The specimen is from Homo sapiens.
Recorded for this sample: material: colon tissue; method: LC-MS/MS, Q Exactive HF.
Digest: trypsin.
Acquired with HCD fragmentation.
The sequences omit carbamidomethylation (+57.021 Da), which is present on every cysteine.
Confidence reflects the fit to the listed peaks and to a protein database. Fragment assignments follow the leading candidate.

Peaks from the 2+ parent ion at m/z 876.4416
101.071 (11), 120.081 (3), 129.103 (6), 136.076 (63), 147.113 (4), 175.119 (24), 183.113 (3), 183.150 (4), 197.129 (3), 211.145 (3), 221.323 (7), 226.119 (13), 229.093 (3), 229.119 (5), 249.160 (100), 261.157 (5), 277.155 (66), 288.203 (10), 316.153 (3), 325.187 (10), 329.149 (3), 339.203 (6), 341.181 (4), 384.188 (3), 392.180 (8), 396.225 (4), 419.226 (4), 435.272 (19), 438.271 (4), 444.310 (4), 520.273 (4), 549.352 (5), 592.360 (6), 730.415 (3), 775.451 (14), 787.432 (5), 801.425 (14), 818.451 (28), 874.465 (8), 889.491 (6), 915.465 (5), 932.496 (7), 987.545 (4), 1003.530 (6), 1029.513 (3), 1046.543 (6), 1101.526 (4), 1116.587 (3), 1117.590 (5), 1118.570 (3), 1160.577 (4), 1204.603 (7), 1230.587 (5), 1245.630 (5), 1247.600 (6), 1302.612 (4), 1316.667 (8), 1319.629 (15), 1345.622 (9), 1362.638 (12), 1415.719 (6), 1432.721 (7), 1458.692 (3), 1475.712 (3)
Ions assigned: 175.12 -> y1 +R; 288.20 -> y2 +L; 435.27 -> y3 +F; 592.36 -> y4 +R(cit); 818.45 -> y6 +PE; 932.50 -> y7 +N; 1046.54 -> y8 +N; 1160.58 -> y9 +N; 1247.60 -> y10 +S; 1362.64 -> y11 +D; 1475.71 -> y12 +I; 277.16 -> b2 +IY; 801.43 -> y6-NH3; 915.47 -> y7-NH3; 1029.51 -> y8-NH3; 1230.59 -> y10-NH3; 1345.62 -> y11-NH3; 1458.69 -> y12-NH3; 249.16 -> a2; 229.09 -> int NN; 229.12 -> int ID; 384.19 -> int PER(cit); 392.18 -> int YID; 120.08 -> immonium F; 136.08 -> immonium Y
First choice: IYIDSNNNPER(cit)FLR - 99%
Modified residues: citrullination on R11
Mass error: +2.7 ppm
Precursor neutral mass: 1750.869 Da
Residues the ladder does not order: I1-Y2, P9-E10